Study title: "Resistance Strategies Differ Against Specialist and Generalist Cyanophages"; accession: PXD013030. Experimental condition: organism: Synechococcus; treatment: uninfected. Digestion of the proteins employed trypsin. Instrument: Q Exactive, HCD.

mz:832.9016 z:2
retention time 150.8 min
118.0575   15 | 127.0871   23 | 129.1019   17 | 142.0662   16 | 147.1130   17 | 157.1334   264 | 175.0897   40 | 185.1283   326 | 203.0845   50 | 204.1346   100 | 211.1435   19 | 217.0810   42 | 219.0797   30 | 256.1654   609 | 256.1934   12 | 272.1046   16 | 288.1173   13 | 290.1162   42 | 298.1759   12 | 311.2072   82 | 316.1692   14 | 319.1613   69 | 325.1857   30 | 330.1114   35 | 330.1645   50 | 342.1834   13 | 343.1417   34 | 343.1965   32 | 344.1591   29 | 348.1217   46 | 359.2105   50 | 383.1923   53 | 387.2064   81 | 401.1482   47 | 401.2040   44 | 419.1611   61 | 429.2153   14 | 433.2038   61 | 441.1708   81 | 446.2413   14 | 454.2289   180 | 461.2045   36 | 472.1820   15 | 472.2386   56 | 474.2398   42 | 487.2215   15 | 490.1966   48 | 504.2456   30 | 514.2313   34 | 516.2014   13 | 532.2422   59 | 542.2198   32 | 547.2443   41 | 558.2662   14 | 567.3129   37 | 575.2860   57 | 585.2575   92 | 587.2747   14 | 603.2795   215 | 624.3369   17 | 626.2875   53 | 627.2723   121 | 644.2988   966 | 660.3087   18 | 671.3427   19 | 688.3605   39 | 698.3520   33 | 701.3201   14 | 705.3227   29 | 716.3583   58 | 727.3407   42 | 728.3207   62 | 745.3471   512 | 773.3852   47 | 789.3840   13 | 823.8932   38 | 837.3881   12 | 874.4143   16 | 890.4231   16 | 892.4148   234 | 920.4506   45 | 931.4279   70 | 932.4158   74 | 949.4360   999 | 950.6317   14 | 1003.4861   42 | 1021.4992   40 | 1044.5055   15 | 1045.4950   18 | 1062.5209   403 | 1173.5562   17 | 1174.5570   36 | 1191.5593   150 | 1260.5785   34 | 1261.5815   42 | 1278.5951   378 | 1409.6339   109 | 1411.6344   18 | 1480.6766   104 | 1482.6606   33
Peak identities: 147.11 = y1, 204.13 = y2, 319.16 = y3, 433.20 = y4, 547.24 = y5, 644.30 = y6, 745.35 = y7, 892.41 = y8, 949.44 = y9, 1062.52 = y10, 1191.56 = y11, 1278.60 = y12, 1409.63 = y13, 705.32 = y13(2+), 1480.68 = y14, 185.13 = b2, 256.17 = b3, 387.21 = b4, 474.24 = b5, 603.28 = b6, 716.36 = b7, 773.39 = b8, 920.45 = b9, 1021.50 = b10, 129.10 = y1-18, 626.29 = y6-18, 627.27 = y6-17, 727.34 = y7-18, 728.32 = y7-17, 931.43 = y9-18, 932.42 = y9-17, 1044.51 = y10-18, 1045.50 = y10-17, 1173.56 = y11-18, 587.27 = y11-18(2+), 1260.58 = y12-18, 698.35 = b7-18, 1003.49 = b10-18, 157.13 = a2, 359.21 = a4, 446.24 = a5, 575.29 = a6, 823.89 = p-18(2+), 175.09 = internal AM-28, 203.08 = internal AM, 217.08 = internal SE, 219.08 = internal MS, 272.10 = internal AMS-18, 290.12 = internal AMS, 316.17 = internal IAM, 330.11 = internal MSE-18, 330.16 = internal SEL, 348.12 = internal MSE, 419.16 = internal AMSE, 441.17 = internal PNND, 461.20 = internal MSEL, 1261.58 = y12-18 isotope
Proposed peptide: AIAMSELGFTPNNDGK
Assignment confidence: high
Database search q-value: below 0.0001; Neutral mass: 1663.789 Da; Residues the ladder does not order: A1-I2